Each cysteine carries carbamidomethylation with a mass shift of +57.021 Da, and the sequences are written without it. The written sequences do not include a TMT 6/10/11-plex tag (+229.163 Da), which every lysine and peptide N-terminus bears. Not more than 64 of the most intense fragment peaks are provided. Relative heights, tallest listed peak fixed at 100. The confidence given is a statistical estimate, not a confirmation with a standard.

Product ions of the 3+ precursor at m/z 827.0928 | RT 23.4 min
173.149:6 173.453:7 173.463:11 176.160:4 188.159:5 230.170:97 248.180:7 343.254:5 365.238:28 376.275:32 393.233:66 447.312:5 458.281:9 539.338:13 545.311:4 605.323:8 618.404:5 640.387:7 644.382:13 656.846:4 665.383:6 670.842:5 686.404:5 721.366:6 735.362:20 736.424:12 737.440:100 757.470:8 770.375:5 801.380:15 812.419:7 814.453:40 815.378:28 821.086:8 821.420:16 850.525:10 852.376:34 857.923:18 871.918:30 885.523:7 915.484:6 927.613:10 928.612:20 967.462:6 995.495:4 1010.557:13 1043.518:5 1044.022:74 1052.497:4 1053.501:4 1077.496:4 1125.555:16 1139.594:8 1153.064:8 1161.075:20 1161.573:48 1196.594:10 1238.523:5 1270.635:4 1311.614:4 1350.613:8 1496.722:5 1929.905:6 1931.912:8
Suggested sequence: YPCSDKMECLPTYK
Chance of being right: 99%
Elemental formula: C101[13C]12H178N21[15N]3O31S3; Precursor error: +0.0 ppm; Cleavages seen: 12 of 13; Protein match: Stabilizer of axonemal microtubules 1 (SAXO1, Q8IYX7); Species: Homo sapiens; Precursor neutral mass: 2478.257 Da; Stretches of unproven order: S4-D5
Annotation: [(737.440, "y4"), (230.170, "tag ion"), (1044.022, "y13^2+"), (393.233, "b1"), (814.453, "y9^2+"), (852.376, "b5"), (376.275, "y1"), (871.918, "b10^2+"), (365.238, "a1"), (815.378, "b9^2+"), (735.362, "b8^2+"), (821.420, "precursor-NH3^3+"), (1010.557, "y6"), (539.338, "y2"), (850.525, "y5"), (1139.594, "y7"), (821.086, "precursor-H2O^3+"), (605.323, "b6^2+"), (640.387, "y3"), (915.484, "y11^2+"), (670.842, "b7^2+"), (995.495, "y12^2+"), (1270.635, "y8"), (1052.497, "b13^2+")]

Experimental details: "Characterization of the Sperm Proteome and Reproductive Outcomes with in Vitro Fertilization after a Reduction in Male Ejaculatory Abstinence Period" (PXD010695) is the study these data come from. The origin of the sample is Homo sapiens. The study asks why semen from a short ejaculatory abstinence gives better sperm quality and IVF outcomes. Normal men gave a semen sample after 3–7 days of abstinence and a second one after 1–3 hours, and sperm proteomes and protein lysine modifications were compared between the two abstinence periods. Protein cleavage by trypsin. Instrument: Orbitrap Fusion; fragmentation: HCD.